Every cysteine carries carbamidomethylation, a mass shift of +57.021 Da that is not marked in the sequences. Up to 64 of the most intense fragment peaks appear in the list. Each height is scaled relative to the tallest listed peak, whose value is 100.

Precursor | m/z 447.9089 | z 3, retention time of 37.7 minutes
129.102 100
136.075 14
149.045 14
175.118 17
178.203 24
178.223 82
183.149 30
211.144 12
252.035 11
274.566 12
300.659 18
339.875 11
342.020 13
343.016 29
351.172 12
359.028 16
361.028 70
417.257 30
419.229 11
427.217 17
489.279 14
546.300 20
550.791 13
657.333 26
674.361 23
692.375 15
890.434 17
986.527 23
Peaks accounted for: 175.118: y1 +R; 417.257: y2 +K[+114.0429]; 546.300: y3 +E; 674.361: y4 +Q; 890.434: y6 +TD; 550.791: y8++ +PL; 657.333: y4-NH3; 427.217: internal PLTD
Candidate: [+42.0106]-AKPLTDQEK[+114.0429]R
Reliability: near certain
Modifications: acetylation on the N-terminus and a diglycine remnant of ubiquitin on K9
Elemental formula: C56H96N18O20
Calculated mass: 1340.7048 Da
Mass error: +0.0 ppm
Protein: Glycogen phosphorylase, liver form (PYGL, P06737)
Residues: 2-11
Protein's organism: Homo sapiens
Residues the ladder does not order: A1-K2, P3-L4, T5-D6

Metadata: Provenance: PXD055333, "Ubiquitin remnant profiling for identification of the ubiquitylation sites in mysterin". Sample from Homo sapiens. Sample details: strain: HEK293T; material: cells; genotype: mysterin RING finger and ATPase mutant (H4014N/K2426A/K2775A) overexpression; extract: K-ε-GG ubiquitin remnant peptide enrichment. The peptides come from proteins digested with trypsin. Run on Orbitrap Fusion Lumos, fragmented with HCD.